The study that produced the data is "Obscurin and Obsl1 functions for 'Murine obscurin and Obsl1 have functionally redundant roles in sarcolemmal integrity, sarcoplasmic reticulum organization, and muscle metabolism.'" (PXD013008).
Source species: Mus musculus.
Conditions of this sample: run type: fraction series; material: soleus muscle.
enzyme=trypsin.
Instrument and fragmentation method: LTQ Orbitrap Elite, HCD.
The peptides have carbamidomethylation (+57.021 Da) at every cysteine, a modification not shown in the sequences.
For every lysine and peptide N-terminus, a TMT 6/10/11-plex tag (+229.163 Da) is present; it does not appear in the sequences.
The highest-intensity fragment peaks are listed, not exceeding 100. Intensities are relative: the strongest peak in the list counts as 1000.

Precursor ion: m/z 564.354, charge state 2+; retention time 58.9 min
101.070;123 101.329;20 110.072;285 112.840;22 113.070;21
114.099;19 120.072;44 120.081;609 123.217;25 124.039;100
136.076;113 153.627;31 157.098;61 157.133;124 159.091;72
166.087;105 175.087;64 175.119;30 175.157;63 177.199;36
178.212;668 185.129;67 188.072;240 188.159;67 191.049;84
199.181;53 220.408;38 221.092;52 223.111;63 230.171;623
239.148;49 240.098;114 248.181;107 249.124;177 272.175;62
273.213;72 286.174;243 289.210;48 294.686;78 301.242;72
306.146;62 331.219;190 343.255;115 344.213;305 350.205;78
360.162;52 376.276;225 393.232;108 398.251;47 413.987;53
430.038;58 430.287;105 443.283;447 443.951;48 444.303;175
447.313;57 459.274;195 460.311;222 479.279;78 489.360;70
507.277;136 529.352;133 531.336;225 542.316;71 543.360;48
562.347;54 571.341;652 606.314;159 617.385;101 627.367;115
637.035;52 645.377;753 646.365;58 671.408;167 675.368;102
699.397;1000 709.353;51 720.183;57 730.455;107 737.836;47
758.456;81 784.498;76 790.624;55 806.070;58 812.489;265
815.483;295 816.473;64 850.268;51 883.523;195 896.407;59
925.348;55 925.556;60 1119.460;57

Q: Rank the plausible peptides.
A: NVQQLAIL (prob. 95%)

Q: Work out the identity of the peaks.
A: y7 784.498, b1 344.213, b2 443.283, b3 571.341, b4 699.397, b5 812.489, b6 883.523, a4 671.408, imm Q 101.070, cleaved tag 230.171